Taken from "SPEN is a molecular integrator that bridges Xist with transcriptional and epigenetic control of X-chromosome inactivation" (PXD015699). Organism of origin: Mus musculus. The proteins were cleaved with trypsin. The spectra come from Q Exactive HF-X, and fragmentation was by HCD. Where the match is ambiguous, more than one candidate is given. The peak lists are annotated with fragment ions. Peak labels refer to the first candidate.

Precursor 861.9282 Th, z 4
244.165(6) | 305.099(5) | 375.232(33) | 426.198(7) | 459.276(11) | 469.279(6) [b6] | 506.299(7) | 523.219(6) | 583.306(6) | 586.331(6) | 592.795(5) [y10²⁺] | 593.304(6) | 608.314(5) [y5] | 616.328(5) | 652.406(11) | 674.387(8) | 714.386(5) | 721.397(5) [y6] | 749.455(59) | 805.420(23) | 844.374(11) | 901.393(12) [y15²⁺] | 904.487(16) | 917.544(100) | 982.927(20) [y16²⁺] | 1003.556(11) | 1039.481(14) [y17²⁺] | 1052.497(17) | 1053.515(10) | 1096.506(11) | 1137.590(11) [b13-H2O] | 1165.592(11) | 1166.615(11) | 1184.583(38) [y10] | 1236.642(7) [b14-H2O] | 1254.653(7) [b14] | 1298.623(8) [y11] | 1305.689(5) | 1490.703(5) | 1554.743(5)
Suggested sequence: AGGLGINLATADTVIIYDSDWNPHNDIQAFSR
Assignment confidence: highly likely
Chemical formula: C152H230N42O50
Error: +2.6 ppm
Share of listed intensity explained: 25%
Bonds covered: 9 of 31
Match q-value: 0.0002
Order not shown by the fragments: A1-I6, N7-V14, D18-W21, P23-D26, Q28-R32